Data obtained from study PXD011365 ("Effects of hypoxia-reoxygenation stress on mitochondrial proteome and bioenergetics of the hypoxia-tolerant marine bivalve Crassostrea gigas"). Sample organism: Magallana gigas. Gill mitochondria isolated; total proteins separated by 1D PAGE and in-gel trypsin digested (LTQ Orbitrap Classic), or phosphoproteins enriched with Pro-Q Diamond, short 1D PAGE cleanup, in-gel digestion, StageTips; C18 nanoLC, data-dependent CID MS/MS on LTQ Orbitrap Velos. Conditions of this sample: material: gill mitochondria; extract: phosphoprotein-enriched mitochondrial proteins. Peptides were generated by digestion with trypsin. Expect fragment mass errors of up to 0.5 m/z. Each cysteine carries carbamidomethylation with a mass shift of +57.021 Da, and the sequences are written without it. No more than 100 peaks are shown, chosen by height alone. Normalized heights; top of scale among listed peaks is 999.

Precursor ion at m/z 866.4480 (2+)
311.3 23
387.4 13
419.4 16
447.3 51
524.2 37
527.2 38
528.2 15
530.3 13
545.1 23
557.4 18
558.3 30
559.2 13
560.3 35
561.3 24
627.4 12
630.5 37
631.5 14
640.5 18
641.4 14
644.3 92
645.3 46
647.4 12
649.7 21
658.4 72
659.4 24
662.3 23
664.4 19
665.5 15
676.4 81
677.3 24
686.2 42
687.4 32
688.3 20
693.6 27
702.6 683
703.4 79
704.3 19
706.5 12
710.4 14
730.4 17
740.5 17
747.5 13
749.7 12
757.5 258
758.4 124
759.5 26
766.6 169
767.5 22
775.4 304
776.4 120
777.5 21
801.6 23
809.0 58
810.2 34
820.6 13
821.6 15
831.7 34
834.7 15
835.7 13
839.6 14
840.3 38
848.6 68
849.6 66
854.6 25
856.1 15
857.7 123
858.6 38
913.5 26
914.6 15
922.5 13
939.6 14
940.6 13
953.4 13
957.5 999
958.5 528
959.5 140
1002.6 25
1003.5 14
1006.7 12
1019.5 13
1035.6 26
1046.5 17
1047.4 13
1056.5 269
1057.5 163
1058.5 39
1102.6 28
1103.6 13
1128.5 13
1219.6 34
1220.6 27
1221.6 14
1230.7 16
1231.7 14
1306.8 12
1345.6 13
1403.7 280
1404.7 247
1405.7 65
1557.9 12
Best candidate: ISQPSYVPTEQDVLR
P(correct): 0.99
Other possibilities: nothing close
Mods: none; Precursor mass error: -1.4 ppm; Backbone bonds with an ion: 6 of 14; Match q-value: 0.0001; Precursor neutral mass: 1730.881 Da; Residues whose order the peaks leave open: I1-S2, P4-S5, P8-E10, Q11-R15
What each peak is: 311.3 is b3-H2O, 630.5 is y5, 631.5 is y5 M+1, 658.4 is b6-H2O, 676.4 is b6, 677.3 is b6 M+1, 702.6 is y12(2+), 757.5 is y13-H2O(2+) or b7-H2O, 766.6 is y13(2+), 775.4 is b7, 776.4 is b7 M+1, 854.6 is b8-H2O, 857.7 is precursor-H2O(2+), 957.5 is y8, 958.5 is y8 M+1, 1056.5 is y9, 1057.5 is y9 M+1, 1102.6 is b10, 1103.6 is b10 M+1, 1219.6 is y10, 1220.6 is y10 M+1, 1403.7 is y12, 1404.7 is y12 M+1